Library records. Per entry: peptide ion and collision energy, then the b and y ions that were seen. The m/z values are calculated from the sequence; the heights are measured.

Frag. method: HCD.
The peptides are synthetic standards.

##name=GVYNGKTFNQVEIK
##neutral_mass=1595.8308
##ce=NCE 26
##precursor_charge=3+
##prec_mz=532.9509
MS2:
<p m="147.113" h="14"/> (y1); <p m="157.097" h="17"/> (b2); <p m="260.197" h="9"/> (y2)
<p m="320.160" h="3"/> (b3); <p m="389.239" h="3"/> (y3); <p m="488.308" h="5"/> (y4)
<p m="553.814" h="3"/> (y9²⁺); <p m="582.325" h="24"/> (y10²⁺); <p m="616.366" h="4"/> (y5)
<p m="639.346" h="36"/> (y11²⁺); <p m="720.367" h="5"/> (b7); <p m="720.878" h="100"/> (y12²⁺)
<p m="730.409" h="5"/> (y6); <p m="877.478" h="3"/> (y7); <p m="978.525" h="8"/> (y8)

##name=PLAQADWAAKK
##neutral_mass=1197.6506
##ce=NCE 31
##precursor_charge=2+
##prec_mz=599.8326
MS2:
<p m="147.113" h="36"/> (y1); <p m="211.144" h="84"/> (b2); <p m="275.208" h="19"/> (y2)
<p m="282.181" h="43"/> (b3); <p m="346.245" h="14"/> (y3); <p m="410.240" h="19"/> (b4)
<p m="417.282" h="12"/> (y4); <p m="459.246" h="5"/> (y8²⁺); <p m="481.277" h="10"/> (b5)
<p m="494.764" h="23"/> (y9²⁺); <p m="551.306" h="22"/> (y10²⁺); <p m="596.304" h="19"/> (b6)
<p m="603.361" h="31"/> (y5); <p m="718.388" h="19"/> (y6); <p m="782.383" h="4"/> (b7)
<p m="789.425" h="34"/> (y7); <p m="853.420" h="6"/> (b8); <p m="917.484" h="29"/> (y8)
<p m="924.457" h="7"/> (b9); <p m="988.521" h="100"/> (y9); <p m="1052.552" h="3"/> (b10)
<p m="1101.605" h="22"/> (y10)

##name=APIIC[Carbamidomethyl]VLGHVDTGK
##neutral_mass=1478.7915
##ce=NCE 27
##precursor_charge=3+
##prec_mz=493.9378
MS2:
<p m="147.113" h="6"/> (y1); <p m="169.097" h="39"/> (b2); <p m="204.134" h="6"/> (y2)
<p m="282.181" h="17"/> (b3); <p m="305.182" h="28"/> (y3); <p m="328.672" h="8"/> (y6²⁺)
<p m="357.182" h="8"/> (y7²⁺); <p m="395.265" h="6"/> (b4); <p m="413.725" h="6"/> (y8²⁺)
<p m="420.209" h="8"/> (y4); <p m="463.259" h="8"/> (y9²⁺); <p m="481.268" h="3"/> (b9²⁺)
<p m="519.277" h="11"/> (y5); <p m="543.274" h="67"/> (y10²⁺); <p m="588.316" h="6"/> (b11²⁺)
<p m="599.816" h="100"/> (y11²⁺); <p m="654.364" h="3"/> (b6); <p m="656.358" h="72"/> (y12²⁺)
<p m="704.884" h="22"/> (y13²⁺); <p m="713.358" h="25"/> (y7); <p m="826.442" h="17"/> (y8)
<p m="925.510" h="11"/> (y9); <p m="1085.541" h="11"/> (y10)

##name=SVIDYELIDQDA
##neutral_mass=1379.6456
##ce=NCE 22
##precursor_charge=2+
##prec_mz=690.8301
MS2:
<p m="187.108" h="37"/> (b2); <p m="205.082" h="59"/> (y2); <p m="333.140" h="25"/> (y3)
<p m="448.167" h="100"/> (y4); <p m="561.251" h="53"/> (y5); <p m="578.282" h="34"/> (b5)
<p m="674.336" h="45"/> (y6); <p m="707.325" h="52"/> (b6); <p m="803.378" h="42"/> (y7)
<p m="820.409" h="46"/> (b7); <p m="933.493" h="56"/> (b8); <p m="1048.520" h="24"/> (b9)

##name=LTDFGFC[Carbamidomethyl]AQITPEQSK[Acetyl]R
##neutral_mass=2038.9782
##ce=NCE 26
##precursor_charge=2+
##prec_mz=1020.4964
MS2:
<p m="175.119" h="3"/> (y1); <p m="330.166" h="6"/> (b3); <p m="345.224" h="3"/> (y2)
<p m="432.257" h="8"/> (y3); <p m="534.256" h="3"/> (b5); <p m="560.315" h="8"/> (y4)
<p m="681.324" h="8"/> (b6); <p m="786.410" h="100"/> (y6); <p m="841.355" h="3"/> (b7)
<p m="855.917" h="7"/> (y14²⁺); <p m="887.458" h="77"/> (y7); <p m="912.392" h="8"/> (b8)
<p m="1000.542" h="40"/> (y8); <p m="1040.451" h="10"/> (b9); <p m="1128.601" h="28"/> (y9)
<p m="1153.535" h="16"/> (b10); <p m="1199.638" h="26"/> (y10); <p m="1254.582" h="10"/> (b11)
<p m="1359.669" h="28"/> (y11); <p m="1506.737" h="7"/> (y12); <p m="1563.758" h="11"/> (y13)

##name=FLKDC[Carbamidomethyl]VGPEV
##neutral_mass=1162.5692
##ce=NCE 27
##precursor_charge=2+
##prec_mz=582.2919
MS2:
<p m="118.086" h="12"/> (y1); <p m="247.129" h="4"/> (y2); <p m="261.160" h="25"/> (b2)
<p m="344.182" h="58"/> (y3); <p m="389.255" h="4"/> (b3); <p m="401.203" h="46"/> (y4)
<p m="410.705" h="9"/> (b7²⁺); <p m="459.231" h="7"/> (b8²⁺); <p m="500.271" h="5"/> (y5)
<p m="504.282" h="7"/> (b4); <p m="508.758" h="1"/> (y9²⁺); <p m="523.752" h="19"/> (b9²⁺)
<p m="660.302" h="2"/> (y6); <p m="664.312" h="12"/> (b5); <p m="763.381" h="57"/> (b6)
<p m="775.329" h="3"/> (y7); <p m="820.402" h="80"/> (b7); <p m="903.424" h="100"/> (y8)
<p m="917.455" h="3"/> (b8); <p m="1016.508" h="16"/> (y9); <p m="1046.498" h="28"/> (b9)

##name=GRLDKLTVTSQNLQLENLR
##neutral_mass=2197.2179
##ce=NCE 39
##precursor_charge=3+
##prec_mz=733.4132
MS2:
<p m="175.119" h="71"/> (y1); <p m="214.130" h="13"/> (b2); <p m="266.148" h="2"/> (y4²⁺)
<p m="288.203" h="37"/> (y2); <p m="342.214" h="10"/> (b6²⁺); <p m="392.737" h="12"/> (b7²⁺)
<p m="402.246" h="50"/> (y3); <p m="442.241" h="100"/> (b4); <p m="492.795" h="3"/> (b9²⁺)
<p m="500.283" h="2"/> (y8²⁺); <p m="531.289" h="49"/> (y4); <p m="536.311" h="4"/> (b10²⁺)
<p m="570.336" h="42"/> (b5); <p m="600.341" h="3"/> (b11²⁺); <p m="644.373" h="77"/> (y5)
<p m="657.362" h="8"/> (b12²⁺); <p m="658.352" h="2"/> (y11²⁺); <p m="683.420" h="21"/> (b6)
<p m="772.431" h="78"/> (y6); <p m="784.468" h="17"/> (b7); <p m="883.536" h="13"/> (b8)
<p m="885.515" h="46"/> (y7); <p m="984.584" h="5"/> (b9); <p m="999.558" h="46"/> (y8)
<p m="1071.616" h="4"/> (b10); <p m="1127.617" h="13"/> (y9); <p m="1199.674" h="3"/> (b11)
<p m="1214.649" h="25"/> (y10); <p m="1313.717" h="4"/> (b12); <p m="1315.696" h="17"/> (y11)
<p m="1414.765" h="2"/> (y12)

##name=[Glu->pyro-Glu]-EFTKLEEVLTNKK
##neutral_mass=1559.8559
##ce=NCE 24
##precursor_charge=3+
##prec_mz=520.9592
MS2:
<p m="147.113" h="7"/> (y1); <p m="245.653" h="10"/> (y4²⁺); <p m="259.108" h="2"/> (b2)
<p m="275.208" h="4"/> (y2); <p m="302.195" h="47"/> (y5²⁺); <p m="351.729" h="53"/> (y6²⁺)
<p m="360.155" h="6"/> (b3); <p m="365.692" h="5"/> (b6²⁺); <p m="389.251" h="12"/> (y3)
<p m="416.250" h="16"/> (y7²⁺); <p m="430.213" h="10"/> (b7²⁺); <p m="479.748" h="10"/> (b8²⁺)
<p m="480.772" h="7"/> (y8²⁺); <p m="488.250" h="6"/> (b4); <p m="490.298" h="100"/> (y4)
<p m="536.290" h="4"/> (b9²⁺); <p m="537.314" h="15"/> (y9²⁺); <p m="586.814" h="3"/> (b10²⁺)
<p m="601.334" h="19"/> (b5); <p m="603.382" h="83"/> (y5); <p m="651.885" h="9"/> (y11²⁺)
<p m="702.451" h="13"/> (y6); <p m="730.377" h="16"/> (b6); <p m="831.493" h="6"/> (y7)
<p m="859.420" h="53"/> (b7); <p m="958.488" h="31"/> (b8); <p m="1071.572" h="3"/> (b9)

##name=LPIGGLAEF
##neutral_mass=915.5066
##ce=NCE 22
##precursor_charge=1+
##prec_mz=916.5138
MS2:
<p m="211.144" h="5"/> (b2); <p m="295.129" h="2"/> (y2); <p m="324.228" h="4"/> (b3)
<p m="366.166" h="2"/> (y3); <p m="381.250" h="7"/> (b4); <p m="438.271" h="17"/> (b5)
<p m="479.250" h="1"/> (y4); <p m="536.271" h="3"/> (y5); <p m="551.355" h="51"/> (b6)
<p m="593.293" h="20"/> (y6); <p m="622.392" h="62"/> (b7); <p m="706.377" h="8"/> (y7)
<p m="751.435" h="100"/> (b8); <p m="803.430" h="23"/> (y8)